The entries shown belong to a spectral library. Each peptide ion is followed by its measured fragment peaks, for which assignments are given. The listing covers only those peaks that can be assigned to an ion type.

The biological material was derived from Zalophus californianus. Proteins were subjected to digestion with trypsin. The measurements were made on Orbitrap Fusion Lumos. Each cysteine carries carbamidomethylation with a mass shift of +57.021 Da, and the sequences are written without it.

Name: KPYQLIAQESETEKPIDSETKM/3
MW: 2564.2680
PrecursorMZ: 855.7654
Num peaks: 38
212.14 12 TK-H2O internal
226.15 22 b2
230.15 49 TK internal
261.12 20 y2-NH3
278.15 45 y2
292.13 19 YQ internal
326.17 28 PID internal
371.21 25 b3-H2O
379.20 26 y3
389.18 44 PYQ internal
405.21 16 YQL internal
413.20 12 PIDS internal
500.25 15 b4-NH3
502.27 38 PYQL internal
542.25 30 PIDSE internal
595.28 30 y5
615.35 15 PYQLI internal
630.36 35 b5
643.29 20 PIDSET internal
710.30 16 y6
743.44 66 b6
814.48 43 b7
902.43 15 y8-H2O
920.44 100 y8
942.54 35 b8
1016.48 18 y18-NH3++
1048.53 24 y9
1071.58 32 b9
1158.61 15 b10
1278.62 16 y11
1287.66 36 b11
1388.70 15 b12
1494.70 15 y13
1499.73 14 b13-H2O
1500.74 15 b13-NH3
1517.74 41 b13
1623.74 12 y14
1645.84 12 b14
P(correct): 0.99